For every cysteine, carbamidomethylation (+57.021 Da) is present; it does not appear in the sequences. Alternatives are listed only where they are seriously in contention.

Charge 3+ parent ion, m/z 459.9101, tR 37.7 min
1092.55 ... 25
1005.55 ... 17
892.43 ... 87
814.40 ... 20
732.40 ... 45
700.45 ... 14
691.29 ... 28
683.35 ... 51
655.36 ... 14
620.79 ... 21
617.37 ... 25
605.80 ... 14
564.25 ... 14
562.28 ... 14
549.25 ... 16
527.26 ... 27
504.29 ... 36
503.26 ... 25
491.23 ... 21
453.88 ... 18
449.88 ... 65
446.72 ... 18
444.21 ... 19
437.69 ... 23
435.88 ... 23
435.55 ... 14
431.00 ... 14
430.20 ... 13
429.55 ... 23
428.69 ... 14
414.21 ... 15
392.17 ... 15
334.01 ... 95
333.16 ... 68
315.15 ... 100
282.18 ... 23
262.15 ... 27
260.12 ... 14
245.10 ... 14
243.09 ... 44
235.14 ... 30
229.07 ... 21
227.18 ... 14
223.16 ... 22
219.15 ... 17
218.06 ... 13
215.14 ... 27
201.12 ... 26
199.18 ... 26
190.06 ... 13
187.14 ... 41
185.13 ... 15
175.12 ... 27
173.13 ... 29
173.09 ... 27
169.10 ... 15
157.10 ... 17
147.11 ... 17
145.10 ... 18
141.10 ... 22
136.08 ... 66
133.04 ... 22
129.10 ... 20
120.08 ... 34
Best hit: ITASLCDLK(+114.04)SR
How sure: 0.99
Theoretical neutral mass: 1376.7082 Da
Intensity explained: 24%
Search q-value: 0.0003
Protein: Hydroxymethylglutaryl-CoA synthase, cytoplasmic (HMGCS1, Q01581)
Protein's organism: Homo sapiens
Residues whose order the peaks leave open: I1-T2
Ions assigned:
mz,ion
133.04,immonium C(cam)
175.12,y(1)+
187.14,a(2)+
215.14,b(2)+
260.12,int(TAS)
262.15,y(2)+
446.72,y(6)++
503.26,y(7)++
504.29,y(3)+
617.37,y(4)+
732.40,y(5)+
892.43,y(6)+
1092.55,y(8)+

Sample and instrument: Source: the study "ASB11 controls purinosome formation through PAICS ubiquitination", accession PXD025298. Biological source: Homo sapiens. The digestion used trypsin. MS/MS fragmentation: HCD.